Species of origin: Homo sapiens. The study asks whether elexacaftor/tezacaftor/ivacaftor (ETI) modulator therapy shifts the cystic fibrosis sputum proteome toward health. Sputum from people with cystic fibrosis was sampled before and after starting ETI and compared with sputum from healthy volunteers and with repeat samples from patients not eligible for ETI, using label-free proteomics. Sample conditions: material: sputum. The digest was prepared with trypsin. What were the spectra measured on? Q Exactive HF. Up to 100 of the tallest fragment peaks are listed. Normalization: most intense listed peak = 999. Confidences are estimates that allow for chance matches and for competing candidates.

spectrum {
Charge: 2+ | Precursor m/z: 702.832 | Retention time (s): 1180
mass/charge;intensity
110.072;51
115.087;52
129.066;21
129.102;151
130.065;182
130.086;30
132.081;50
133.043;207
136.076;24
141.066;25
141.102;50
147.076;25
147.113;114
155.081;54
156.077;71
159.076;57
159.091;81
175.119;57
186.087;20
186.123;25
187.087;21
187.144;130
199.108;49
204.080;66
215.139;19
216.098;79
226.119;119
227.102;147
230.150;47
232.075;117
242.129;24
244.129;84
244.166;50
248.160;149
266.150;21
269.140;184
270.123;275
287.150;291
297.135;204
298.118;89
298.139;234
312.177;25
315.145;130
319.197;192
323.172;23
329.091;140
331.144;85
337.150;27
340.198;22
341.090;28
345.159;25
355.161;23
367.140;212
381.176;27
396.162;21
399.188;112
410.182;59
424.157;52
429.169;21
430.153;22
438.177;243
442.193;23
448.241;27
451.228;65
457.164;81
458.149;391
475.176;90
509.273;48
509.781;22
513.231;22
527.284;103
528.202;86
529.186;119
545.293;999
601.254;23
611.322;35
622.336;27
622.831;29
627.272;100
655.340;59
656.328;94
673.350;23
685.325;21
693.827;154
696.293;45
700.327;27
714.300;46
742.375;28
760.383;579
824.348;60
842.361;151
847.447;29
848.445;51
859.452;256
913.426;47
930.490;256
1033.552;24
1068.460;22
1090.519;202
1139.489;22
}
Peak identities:
147.113 → y1
248.160 → y2
319.197 → y3
448.241 → y4
545.293 → y5
673.350 → y6
760.383 → y7
859.452 → y8
930.490 → y9
1090.519 → y10
315.145 → b2
475.176 → b3
129.102 → y1-H2O
130.086 → y1-NH3
230.150 → y2-H2O
527.284 → y5-H2O
655.340 → y6-H2O
656.328 → y6-NH3
742.375 → y7-H2O
297.135 → b2-H2O
298.118 → b2-NH3
457.164 → b3-H2O
458.149 → b3-NH3
528.202 → b4-H2O
529.186 → b4-NH3
627.272 → b5-H2O
714.300 → b6-H2O
842.361 → b7-H2O
1068.460 → b9-H2O
1139.489 → b10-H2O
287.150 → a2
693.827 → parent-H2O++
199.108 → int(PE-CO)
204.080 → int(C[+57.0215]A-CO)
216.098 → int(SQ)
226.119 → int(QP)
227.102 → int(PE)
232.075 → int(C[+57.0215]A)
298.139 → int(PEA)
331.144 → int(C[+57.0215]AV)
337.150 → int(QPE-H2O)
355.161 → int(QPE)
399.188 → int(PEAT)
442.193 → int(SQPE)
133.043 → C(cam) immonium
159.091 → W immonium
Peptide call: QWC[+57.0215]AVSQPEATK
Probability correct: 99%
Calculated mass: 1403.6503 Da | Matched intensity: 68% | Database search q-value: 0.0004 | Protein: Lactotransferrin (LTF, P02788) | Protein positions: 26-37 | Neutral mass: 1403.649 Da | Specificity: one end was not made by the enzyme | Residues the ladder does not order: Q1-W2